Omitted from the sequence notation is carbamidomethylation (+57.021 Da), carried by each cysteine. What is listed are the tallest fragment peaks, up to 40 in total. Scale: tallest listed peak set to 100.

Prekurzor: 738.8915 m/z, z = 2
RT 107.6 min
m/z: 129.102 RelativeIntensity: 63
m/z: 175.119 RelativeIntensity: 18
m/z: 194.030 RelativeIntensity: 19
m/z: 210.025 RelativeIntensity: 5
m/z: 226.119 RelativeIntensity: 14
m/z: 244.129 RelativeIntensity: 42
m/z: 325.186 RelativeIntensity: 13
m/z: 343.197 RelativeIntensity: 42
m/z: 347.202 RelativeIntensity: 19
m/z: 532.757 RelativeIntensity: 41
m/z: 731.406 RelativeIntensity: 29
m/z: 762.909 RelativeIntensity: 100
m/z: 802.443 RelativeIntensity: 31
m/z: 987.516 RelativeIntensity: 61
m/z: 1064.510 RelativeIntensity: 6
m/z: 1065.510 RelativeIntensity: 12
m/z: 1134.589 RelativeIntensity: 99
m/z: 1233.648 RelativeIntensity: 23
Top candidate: DKVFGQAGVLDTAR (0.99)
Calculated monoisotopic mass: 1475.7732 Da; Intensity explained: 61%; Bonds covered: 7 of 13; Order taken from the database: D1-K2, G5-Q6, G8-D11, T12-A13
Annotated peaks:
y1	175.12
b2-H2O	226.12
b2	244.13
b3-H2O	325.19
b3	343.20
y3	347.20
y7	731.41
y8	802.44
y10	987.52
y11	1134.59
y12	1233.65

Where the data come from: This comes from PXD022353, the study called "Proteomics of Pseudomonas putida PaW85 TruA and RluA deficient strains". The material is from Pseudomonas putida KT2440. The sample: strain: PaW85 (KT2440 isogenic); material: whole cells; genotype: wild type; medium: M9 glucose + casamino acids; time: mid-log phase. The digest was prepared with trypsin. Measurements were performed with LTQ Orbitrap XL as the instrument.